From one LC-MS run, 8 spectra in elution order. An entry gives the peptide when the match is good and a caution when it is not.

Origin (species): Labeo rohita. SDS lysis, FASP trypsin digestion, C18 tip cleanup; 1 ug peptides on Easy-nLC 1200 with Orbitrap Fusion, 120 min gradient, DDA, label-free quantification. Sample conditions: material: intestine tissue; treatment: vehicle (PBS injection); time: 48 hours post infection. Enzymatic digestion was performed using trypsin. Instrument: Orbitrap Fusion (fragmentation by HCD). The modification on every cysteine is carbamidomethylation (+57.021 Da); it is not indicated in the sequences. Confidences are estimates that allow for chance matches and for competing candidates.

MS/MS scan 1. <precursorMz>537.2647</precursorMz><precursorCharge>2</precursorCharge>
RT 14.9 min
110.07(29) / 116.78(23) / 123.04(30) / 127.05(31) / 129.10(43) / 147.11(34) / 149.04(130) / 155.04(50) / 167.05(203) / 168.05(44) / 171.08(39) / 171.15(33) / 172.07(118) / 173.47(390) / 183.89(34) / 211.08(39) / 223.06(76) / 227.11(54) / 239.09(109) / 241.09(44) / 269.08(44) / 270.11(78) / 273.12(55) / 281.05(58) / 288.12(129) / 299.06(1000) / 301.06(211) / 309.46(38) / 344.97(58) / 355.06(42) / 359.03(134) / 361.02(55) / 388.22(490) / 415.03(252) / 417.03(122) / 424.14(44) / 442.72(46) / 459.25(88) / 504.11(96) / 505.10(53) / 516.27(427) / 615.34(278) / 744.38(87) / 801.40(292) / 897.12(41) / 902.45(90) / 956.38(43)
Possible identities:
* GNTGEVGAP(+15.99)GAK (confidence 70%)
* another sequence or form (confidence 30%)
Peak annotations:
  129.10 y1-H2O
  147.11 y1
  155.04 b2-NH3
  172.07 b2
  270.11 internal-TGE-H2O
  273.12 b3
  288.12 internal-TGE
  388.22 y4
  442.72 y10-H2O^2
  459.25 y5
  516.27 y6
  615.34 y7
  744.38 y8
  801.40 y9
  902.45 y10

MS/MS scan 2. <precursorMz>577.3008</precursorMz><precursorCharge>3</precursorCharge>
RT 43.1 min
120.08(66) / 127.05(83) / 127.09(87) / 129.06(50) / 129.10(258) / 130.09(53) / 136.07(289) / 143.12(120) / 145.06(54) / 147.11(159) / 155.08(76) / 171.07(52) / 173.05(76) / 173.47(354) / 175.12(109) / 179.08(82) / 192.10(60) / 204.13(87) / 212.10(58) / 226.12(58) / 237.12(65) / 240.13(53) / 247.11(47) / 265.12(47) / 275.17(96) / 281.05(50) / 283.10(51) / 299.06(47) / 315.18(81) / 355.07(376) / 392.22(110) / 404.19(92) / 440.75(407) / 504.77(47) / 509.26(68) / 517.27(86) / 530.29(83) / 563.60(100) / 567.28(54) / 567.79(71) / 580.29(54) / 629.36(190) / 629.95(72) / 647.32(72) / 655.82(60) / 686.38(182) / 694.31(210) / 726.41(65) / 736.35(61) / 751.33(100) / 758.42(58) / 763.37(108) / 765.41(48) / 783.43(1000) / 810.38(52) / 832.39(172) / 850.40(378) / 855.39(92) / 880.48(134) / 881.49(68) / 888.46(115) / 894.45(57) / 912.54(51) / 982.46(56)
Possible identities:
* VGPP(+15.99)GPSGAGGPPGPTGVAGK (confidence 35%)
* another sequence or form (confidence 65%)
Peak annotations:
  127.05 internal-SG-H2O
  127.09 internal-GP-CO
  129.06 internal-GA
  129.10 a2
  130.09 y1-NH3
  145.06 internal-SG
  147.11 y1
  155.08 internal-GP
  171.07 internal-P(+15.99)G
  204.13 y2
  212.10 internal-GGP
  275.17 y3
  315.18 y7^2
  392.22 y9^2
  440.75 y10^2
  629.36 y7
  647.32 b8-H2O
  686.38 y8
  736.35 b9
  765.41 y9-H2O
  783.43 y9
  832.39 b11-H2O
  850.40 b11
  880.48 y10

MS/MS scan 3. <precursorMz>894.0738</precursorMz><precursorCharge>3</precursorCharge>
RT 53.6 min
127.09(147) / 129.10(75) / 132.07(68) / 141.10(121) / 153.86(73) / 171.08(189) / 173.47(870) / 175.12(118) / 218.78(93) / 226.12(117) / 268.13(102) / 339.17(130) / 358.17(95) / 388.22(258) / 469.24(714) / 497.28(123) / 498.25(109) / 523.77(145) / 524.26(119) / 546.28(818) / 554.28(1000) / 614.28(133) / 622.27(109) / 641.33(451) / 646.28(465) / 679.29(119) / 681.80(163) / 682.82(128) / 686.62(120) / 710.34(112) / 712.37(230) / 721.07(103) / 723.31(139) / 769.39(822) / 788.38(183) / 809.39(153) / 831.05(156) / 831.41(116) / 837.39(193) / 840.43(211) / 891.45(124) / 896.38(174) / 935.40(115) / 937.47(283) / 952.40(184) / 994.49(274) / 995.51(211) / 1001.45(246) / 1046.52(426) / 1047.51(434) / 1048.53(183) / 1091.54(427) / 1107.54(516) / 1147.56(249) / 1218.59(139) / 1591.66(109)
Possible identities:
* GFTGMQGPP(+15.99)GPP(+15.99)GSSGEP(+15.99)GPAGASGPAGPR (confidence 25%)
* another sequence or form (confidence 75%)
Peak annotations:
  175.12 y1
  226.12 internal-GPA
  268.13 internal-GPP(+15.99)
  339.17 internal-P(+15.99)GPA
  469.24 y11^2
  497.28 y5
  554.28 y13^2
  622.27 b6
  641.33 y7
  679.29 b7
  681.80 y16-H2O^2
  712.37 y8
  769.39 y9
  840.43 y10
  937.47 y11
  994.49 y12
  1001.45 y23^2
  1107.54 y13
  1218.59 y14-H2O

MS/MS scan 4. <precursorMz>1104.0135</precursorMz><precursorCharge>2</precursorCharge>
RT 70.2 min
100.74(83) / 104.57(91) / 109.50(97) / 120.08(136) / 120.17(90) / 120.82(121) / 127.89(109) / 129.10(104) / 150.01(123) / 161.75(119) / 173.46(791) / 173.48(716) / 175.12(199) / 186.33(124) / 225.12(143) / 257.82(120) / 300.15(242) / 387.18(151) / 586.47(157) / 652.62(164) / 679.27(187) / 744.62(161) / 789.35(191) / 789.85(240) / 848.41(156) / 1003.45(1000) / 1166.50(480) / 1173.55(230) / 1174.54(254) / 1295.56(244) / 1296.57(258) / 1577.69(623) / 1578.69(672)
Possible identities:
* ELGLSEPNAEYPNICAGTDR selected as M+1 (confidence 90%)
PTMs: only the fixed ones
Calculated monoisotopic mass: 2205.0008 Da
Protein's organism: Labeo rohita
Order not fixed by the main ion series: E1-G3, L4-E6, P7-A9, P12-I14, C15-D19
Peak annotations:
  175.12 y1
  225.12 b2-H2O
  300.15 b3
  387.18 internal-GLSE
  679.27 y6
  789.35 y14^2
  789.85 y14^2 13C
  1003.45 y9
  1166.50 y10
  1295.56 y11
  1296.57 y11 13C
  1577.69 y14
  1578.69 y14 13C

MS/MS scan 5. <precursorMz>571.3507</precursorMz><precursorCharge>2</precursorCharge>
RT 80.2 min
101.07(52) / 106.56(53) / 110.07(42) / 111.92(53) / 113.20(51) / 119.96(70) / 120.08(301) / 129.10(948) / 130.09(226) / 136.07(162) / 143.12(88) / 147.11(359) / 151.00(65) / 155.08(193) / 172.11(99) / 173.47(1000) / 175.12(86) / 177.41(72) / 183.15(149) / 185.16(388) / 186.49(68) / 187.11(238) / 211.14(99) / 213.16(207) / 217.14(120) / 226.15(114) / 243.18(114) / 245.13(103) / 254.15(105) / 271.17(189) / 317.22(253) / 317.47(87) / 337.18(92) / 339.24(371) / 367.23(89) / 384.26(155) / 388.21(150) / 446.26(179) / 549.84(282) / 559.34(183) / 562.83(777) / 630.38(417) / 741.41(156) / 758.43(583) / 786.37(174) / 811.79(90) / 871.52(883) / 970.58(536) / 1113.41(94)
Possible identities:
* (+43.01)-KVLQALEGLK (confidence 90%)
PTMs: carbamylation on the N-terminus
Calculated monoisotopic mass: 1140.6867 Da
Order not fixed by the main ion series: G8-L9
Peak annotations:
  101.07 imm. Q
  129.10 y1-H2O
  130.09 y1-NH3
  147.11 y1
  172.11 b1
  185.16 internal-VL-CO
  213.16 internal-VL
  243.18 a2
  254.15 b2-NH3
  271.17 b2
  317.22 y3
  367.23 b3-NH3
  384.26 b3
  446.26 y4
  559.34 y5
  562.83 precursor-NH3^2
  630.38 y6
  741.41 y7-NH3
  758.43 y7
  871.52 y8
  970.58 y9

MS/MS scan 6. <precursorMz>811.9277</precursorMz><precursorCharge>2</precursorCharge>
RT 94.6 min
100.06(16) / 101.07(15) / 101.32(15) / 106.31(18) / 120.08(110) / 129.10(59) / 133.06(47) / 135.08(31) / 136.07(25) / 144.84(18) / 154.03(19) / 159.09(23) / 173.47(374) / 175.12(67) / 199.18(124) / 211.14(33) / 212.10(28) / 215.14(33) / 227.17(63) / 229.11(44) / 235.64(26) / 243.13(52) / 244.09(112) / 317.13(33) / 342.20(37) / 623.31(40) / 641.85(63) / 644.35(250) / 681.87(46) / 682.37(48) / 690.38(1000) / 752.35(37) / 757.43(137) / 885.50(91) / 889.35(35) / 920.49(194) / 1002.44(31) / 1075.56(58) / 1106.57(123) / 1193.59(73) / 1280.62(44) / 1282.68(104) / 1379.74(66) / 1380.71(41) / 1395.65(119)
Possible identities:
* ILDSSWYLPIMQR selected as M+1 (confidence 99%)
PTMs: none
Calculated monoisotopic mass: 1620.8334 Da
Protein's organism: Labeo rohita
Order not fixed by the main ion series: I10-Q12
Peak annotations:
  101.07 imm. Q
  136.07 imm. Y
  159.09 imm. W
  175.12 y1
  199.18 a2
  227.17 b2
  342.20 b3
  644.35 y5
  757.43 y6
  920.49 y7
  1075.56 b9
  1106.57 y8
  1193.59 y9
  1280.62 y10
  1395.65 y11

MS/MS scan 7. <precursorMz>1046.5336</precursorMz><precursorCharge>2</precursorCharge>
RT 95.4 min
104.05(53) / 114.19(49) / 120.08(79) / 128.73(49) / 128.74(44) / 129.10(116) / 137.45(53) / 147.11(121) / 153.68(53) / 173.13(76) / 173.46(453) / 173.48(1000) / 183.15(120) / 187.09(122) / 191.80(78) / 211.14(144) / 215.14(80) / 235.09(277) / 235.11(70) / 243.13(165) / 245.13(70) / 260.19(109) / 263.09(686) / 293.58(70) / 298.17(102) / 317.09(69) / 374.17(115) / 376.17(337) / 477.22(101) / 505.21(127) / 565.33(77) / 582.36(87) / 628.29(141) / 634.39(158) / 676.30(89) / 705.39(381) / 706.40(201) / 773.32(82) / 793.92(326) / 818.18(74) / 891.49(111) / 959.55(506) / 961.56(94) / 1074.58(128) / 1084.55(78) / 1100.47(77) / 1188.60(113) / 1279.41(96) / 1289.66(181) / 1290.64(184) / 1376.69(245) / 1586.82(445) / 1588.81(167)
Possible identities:
* MMLEPLSTNDPEVFNIIK selected as M+1 (confidence 99%)
PTMs: none
Calculated monoisotopic mass: 2090.0428 Da
Protein's organism: Labeo rohita
Order not fixed by the main ion series: P5-L6, T8-N9, P11-V13, F14-I16
Peak annotations:
  104.05 imm. M
  120.08 imm. F
  129.10 y1-H2O
  147.11 y1
  183.15 internal-PL-CO
  211.14 internal-PL
  215.14 internal-LE-CO
  235.09 a2
  243.13 internal-LE
  245.13 internal-ML
  260.19 y2
  263.09 b2
  298.17 internal-PLS
  374.17 internal-MLE
  376.17 b3
  477.22 a4
  505.21 b4
  628.29 internal-PLSTND
  634.39 y5
  793.92 y14^2
  959.55 y8
  1074.58 y9
  1289.66 y11
  1376.69 y12
  1586.82 y14

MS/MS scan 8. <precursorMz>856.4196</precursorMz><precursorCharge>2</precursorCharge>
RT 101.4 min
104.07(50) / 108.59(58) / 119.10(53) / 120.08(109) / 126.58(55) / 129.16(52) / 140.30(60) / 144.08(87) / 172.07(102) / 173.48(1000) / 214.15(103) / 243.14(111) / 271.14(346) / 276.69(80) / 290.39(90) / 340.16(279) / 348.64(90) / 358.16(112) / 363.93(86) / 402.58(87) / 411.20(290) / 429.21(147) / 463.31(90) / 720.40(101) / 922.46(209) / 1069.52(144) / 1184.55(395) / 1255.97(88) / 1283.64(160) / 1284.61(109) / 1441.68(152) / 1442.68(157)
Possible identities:
* (+43.01)-GAVSAVDFSDIMSTIR (confidence 40%)
* another sequence or form (confidence 60%)
Peak annotations:
  120.08 imm. F
  144.08 a2
  172.07 b2
  243.14 a3
  271.14 b3
  340.16 b4-H2O
  358.16 b4
  411.20 b5-H2O
  429.21 b5
  720.40 y6
  922.46 y8
  1069.52 y9
  1184.55 y10
  1441.68 y13
  1442.68 y13 13C